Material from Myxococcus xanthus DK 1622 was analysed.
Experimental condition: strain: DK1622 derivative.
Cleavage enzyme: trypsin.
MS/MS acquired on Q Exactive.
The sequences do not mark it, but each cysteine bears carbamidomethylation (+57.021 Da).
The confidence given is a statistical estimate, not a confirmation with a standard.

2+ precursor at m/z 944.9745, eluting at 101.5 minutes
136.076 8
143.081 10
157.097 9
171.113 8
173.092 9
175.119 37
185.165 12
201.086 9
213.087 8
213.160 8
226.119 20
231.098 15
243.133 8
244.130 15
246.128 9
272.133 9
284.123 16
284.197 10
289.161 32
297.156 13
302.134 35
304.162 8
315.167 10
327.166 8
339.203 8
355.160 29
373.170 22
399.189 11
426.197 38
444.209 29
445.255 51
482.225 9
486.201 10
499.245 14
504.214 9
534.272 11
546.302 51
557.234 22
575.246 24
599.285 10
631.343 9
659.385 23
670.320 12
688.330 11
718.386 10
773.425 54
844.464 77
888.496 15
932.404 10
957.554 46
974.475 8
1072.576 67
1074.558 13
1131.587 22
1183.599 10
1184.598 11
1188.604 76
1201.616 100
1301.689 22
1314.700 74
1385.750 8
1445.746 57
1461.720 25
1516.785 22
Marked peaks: 175.119 y1 +R, 289.161 y2 +N, 445.255 y4 +GV, 546.302 y5 +T, 659.385 y6 +L, 773.425 y7 +N, 844.464 y8 +A, 957.554 y9 +L, 1072.576 y10 +D, 1201.616 y11 +E, 1314.700 y12 +L, 1445.746 y13 +M, 1516.785 y14 +A, 143.081 b2 +AA, 244.130 b3 +T, 373.170 b4 +E, 444.209 b5 +A, 575.246 b6 +M, 688.330 b7 +L, 932.404 b9 +ED, 272.133 y2-NH3, 1183.599 y11-H2O, 1184.598 y11-NH3, 226.119 b3-H2O, 355.160 b4-H2O, 426.197 b5-H2O, 557.234 b6-H2O, 670.320 b7-H2O, 157.097 internal GV, 173.092 internal AT, 201.086 internal EA, 213.087 internal TE-H2O, 231.098 internal TE, 243.133 internal LE, 284.123 internal ATE-H2O, 302.134 internal ATE
Suggested sequence: AATEAMLEDLANLTGVNR
Confidence: very strong, 99%
PTMs: none
Calculated mass: 1887.9360 Da
Precursor error: -0.8 ppm
Intensity explained: 74%
Protein match: FKBP-type peptidyl-prolyl isomerase, trigger factor family (MXAN_1178, Q1DD35)
Residues: 352-369
Neutral mass: 1887.934 Da
Order taken from the database: G15-V16